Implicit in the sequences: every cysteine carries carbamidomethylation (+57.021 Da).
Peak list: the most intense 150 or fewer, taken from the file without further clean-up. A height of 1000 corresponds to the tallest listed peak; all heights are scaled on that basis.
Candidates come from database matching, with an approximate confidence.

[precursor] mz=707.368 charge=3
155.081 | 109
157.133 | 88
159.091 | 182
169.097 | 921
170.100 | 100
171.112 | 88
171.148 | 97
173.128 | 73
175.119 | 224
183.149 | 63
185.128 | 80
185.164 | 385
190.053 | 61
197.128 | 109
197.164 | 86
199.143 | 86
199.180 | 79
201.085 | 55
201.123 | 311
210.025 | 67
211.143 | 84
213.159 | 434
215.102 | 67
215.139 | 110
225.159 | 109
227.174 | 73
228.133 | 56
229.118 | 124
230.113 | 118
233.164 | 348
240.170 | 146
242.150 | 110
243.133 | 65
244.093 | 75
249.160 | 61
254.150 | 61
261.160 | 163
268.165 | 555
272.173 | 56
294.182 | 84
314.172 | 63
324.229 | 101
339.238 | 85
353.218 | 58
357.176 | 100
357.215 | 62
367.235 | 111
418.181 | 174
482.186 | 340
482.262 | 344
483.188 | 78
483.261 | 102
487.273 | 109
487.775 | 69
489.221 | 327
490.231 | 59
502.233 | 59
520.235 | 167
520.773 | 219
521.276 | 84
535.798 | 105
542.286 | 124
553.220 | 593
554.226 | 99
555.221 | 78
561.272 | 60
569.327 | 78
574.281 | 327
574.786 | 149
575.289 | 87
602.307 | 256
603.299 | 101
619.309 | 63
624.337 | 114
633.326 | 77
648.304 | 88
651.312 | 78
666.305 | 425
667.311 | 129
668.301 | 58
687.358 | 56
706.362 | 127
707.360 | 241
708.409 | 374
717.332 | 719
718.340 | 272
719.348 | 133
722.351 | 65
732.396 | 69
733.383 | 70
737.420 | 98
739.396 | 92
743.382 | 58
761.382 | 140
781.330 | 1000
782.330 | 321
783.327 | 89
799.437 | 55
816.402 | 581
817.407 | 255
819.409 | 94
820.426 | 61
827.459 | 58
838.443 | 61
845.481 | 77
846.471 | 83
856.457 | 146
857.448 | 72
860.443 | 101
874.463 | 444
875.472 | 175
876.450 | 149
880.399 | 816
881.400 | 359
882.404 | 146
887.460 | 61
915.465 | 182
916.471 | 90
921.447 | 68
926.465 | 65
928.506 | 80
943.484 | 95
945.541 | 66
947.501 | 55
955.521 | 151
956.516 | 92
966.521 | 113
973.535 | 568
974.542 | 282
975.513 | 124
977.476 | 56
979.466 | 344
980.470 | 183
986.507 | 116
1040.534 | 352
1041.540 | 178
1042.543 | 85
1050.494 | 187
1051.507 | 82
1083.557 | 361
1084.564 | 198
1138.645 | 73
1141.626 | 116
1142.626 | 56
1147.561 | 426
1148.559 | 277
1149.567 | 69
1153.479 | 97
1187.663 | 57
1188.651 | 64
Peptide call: VLLQDFTGVPAVVDLACM[Oxidation]R
Probability: 0.99
Molecular formula: C93H154N24O28S2; Share of listed intensity explained: 59%; Bonds covered: 12 of 18; Observed mass: 2119.082 Da
Fragment ions:
m/z 175.12: y1
m/z 185.16: a2
m/z 213.16: b2
m/z 254.15: int(GVP)
m/z 268.17: int(VPA)
m/z 314.17: int(VVD)
m/z 357.18: int(LQD)
m/z 367.24: int(VPAV)
m/z 482.19: y3
m/z 482.26: int(PAVVD)
m/z 483.19: y3 M+1
m/z 483.26: int(PAVVD) M+1
m/z 489.22: y4-64
m/z 542.29: y10-64(2+)
m/z 553.22: y4
m/z 554.23: y4 M+1
m/z 569.33: b5
m/z 574.28: y10(2+)
m/z 574.79: y10(2+) M+1
m/z 575.29: y10(2+) M+2
m/z 602.31: y5-64
m/z 666.31: y5
m/z 667.31: y5 M+1
m/z 717.33: y6-64
m/z 718.34: y6-64 M+1
m/z 719.35: y6-64 M+2
m/z 781.33: y6
m/z 782.33: y6 M+1
m/z 783.33: y6 M+2
m/z 799.44: b7-18
m/z 816.40: y7-64
m/z 817.41: y7-64 M+1
m/z 846.47: a8
m/z 856.46: b8-18
m/z 874.46: b8
m/z 875.47: b8 M+1
m/z 880.40: y7
m/z 881.40: y7 M+1
m/z 882.40: y7 M+2
m/z 915.47: y8-64
m/z 916.47: y8-64 M+1
m/z 945.54: a9
m/z 955.52: b9-18
m/z 956.52: b9-18 M+1
m/z 973.54: b9
m/z 974.54: b9 M+1
m/z 979.47: y8
m/z 980.47: y8 M+1
m/z 986.51: y9-64
m/z 1050.49: y9
m/z 1051.51: y9 M+1
m/z 1083.56: y10-64
m/z 1084.56: y10-64 M+1
m/z 1141.63: b11
m/z 1142.63: b11 M+1
m/z 1147.56: y10
m/z 1148.56: y10 M+1
m/z 1149.57: y10 M+2

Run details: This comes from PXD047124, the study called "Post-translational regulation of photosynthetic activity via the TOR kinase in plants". organism=Nicotiana benthamiana. Sample conditions: material: leaf; treatment: biotin labelling; time: 30 min; extract: streptavidin enrichment of biotinylated proteins. Proteolysis was carried out with trypsin. MS instrument: Q Exactive | fragmentation: HCD.